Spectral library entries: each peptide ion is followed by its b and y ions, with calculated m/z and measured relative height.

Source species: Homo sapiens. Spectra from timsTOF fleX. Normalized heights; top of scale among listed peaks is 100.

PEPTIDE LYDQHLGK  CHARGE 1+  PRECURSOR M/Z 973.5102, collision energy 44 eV
317.218 = 65 = y3
454.277 = 53 = y4
582.336 = 58 = y5
657.299 = 100 = b5
697.363 = 32 = y6
770.383 = 87 = b6
827.405 = 62 = b7

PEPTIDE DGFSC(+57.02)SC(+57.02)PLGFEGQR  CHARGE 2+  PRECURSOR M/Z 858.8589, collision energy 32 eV
360.199 = 100 = y3
489.242 = 76 = y4
636.310 = 41 = y5
693.331 = 72 = y6
806.416 = 76 = y7
814.249 = 84 = b7
903.468 = 79 = y8
1063.499 = 31 = y9
1228.476 = 43 = b11
1310.562 = 38 = y11

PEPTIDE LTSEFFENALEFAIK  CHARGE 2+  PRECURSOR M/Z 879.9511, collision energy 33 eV
431.214 = 61 = b4
478.302 = 100 = y4
578.282 = 25 = b5
607.345 = 61 = y5
720.429 = 69 = y6
725.350 = 79 = b6
791.466 = 35 = y7
854.393 = 31 = b7
905.509 = 67 = y8
968.436 = 35 = b8
1034.552 = 44 = y9
1181.620 = 30 = y10
1281.600 = 30 = b11
1328.688 = 52 = y11

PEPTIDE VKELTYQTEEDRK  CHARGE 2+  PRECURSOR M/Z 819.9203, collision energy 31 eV
303.214 = 77 = y2
734.408 = 100 = b6
963.515 = 57 = b8
1068.496 = 91 = y8
1411.670 = 43 = y11

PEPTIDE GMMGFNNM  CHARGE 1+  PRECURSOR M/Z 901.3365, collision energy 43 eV
320.110 = 100 = b3
377.131 = 67 = b4
378.144 = 74 = y3
524.200 = 38 = b5
525.213 = 41 = y4
638.242 = 40 = b6
713.275 = 60 = y6
752.285 = 52 = b7

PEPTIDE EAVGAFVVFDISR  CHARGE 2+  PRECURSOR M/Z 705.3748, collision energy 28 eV
428.214 = 36 = b5
575.282 = 58 = b6
637.330 = 75 = y5
674.351 = 45 = b7
736.399 = 46 = y6
773.419 = 25 = b8
835.467 = 49 = y7
982.536 = 100 = y8
1035.515 = 6 = b10
1110.594 = 70 = y10
1209.663 = 29 = y11
1280.700 = 6 = y12

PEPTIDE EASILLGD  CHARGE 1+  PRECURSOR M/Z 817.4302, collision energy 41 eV
401.203 = 100 = b4
417.234 = 67 = y4
514.287 = 100 = b5
530.318 = 46 = y5
617.350 = 48 = y6
627.371 = 57 = b6
684.393 = 64 = b7